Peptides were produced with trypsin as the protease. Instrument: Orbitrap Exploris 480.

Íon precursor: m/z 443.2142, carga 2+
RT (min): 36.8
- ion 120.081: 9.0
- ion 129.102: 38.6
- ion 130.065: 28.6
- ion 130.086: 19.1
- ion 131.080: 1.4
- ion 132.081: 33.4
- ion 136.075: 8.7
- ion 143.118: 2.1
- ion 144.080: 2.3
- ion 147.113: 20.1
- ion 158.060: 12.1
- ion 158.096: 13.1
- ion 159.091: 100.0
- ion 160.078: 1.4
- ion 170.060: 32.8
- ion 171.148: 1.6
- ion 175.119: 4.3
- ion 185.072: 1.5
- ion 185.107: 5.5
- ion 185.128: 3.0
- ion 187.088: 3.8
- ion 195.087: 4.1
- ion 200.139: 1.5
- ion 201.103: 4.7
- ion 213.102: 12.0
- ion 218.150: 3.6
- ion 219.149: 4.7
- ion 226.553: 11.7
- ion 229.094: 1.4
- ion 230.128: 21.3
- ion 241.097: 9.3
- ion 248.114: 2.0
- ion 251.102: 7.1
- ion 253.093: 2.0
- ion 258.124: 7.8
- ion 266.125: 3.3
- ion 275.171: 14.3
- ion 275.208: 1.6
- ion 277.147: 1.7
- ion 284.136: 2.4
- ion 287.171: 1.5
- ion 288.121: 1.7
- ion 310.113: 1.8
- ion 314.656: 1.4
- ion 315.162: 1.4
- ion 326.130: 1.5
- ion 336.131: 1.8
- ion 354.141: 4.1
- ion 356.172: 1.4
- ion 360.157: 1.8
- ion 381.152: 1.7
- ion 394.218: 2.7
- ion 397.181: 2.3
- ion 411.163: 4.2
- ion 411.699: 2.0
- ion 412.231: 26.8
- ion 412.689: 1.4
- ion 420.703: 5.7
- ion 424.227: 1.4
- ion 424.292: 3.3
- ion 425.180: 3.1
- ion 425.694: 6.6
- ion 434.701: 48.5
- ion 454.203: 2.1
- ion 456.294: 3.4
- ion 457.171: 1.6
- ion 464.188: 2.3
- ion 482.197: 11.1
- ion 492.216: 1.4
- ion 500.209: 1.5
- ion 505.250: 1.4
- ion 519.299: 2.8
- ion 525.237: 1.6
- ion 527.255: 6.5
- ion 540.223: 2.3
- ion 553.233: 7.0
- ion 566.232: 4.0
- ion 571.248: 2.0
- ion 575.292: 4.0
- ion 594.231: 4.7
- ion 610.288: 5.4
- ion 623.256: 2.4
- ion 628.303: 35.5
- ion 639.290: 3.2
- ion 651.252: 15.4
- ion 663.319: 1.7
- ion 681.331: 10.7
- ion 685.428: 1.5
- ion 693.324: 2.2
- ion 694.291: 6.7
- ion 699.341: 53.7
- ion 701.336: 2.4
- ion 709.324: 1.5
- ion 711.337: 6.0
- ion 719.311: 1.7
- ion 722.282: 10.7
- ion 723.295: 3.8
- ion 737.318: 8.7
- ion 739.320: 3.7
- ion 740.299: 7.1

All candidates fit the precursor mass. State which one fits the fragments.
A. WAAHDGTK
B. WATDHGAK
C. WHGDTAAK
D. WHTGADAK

B, sequence WATDHGAK. Matched b and y ions stand at 6 for A, 10 for B, 4 for C and 4 for D.

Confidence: secure
What each peak is:
imm W	159.091
y7+	699.341
precursor-NH3++	434.701
y1-H2O+	129.102
y6+	628.303
y4+	412.231
a2+	230.128
y1+	147.113
y1-NH3+	130.086
y3+	275.171
y7-H2O+	681.331
b2+	258.124
y5+	527.255
y6-H2O+	610.288
internal TDHG	411.163
internal HG	195.087
internal TDH	354.141
b7+	739.320
y2+	218.150
internal HGA	266.125
internal ATDH	425.180
y4-H2O+	394.218
internal DH	253.093
internal TDH-H2O	336.131
internal DHG	310.113
internal DHGA	381.152
internal ATD	288.121
y2-H2O+	200.139
y6++	314.656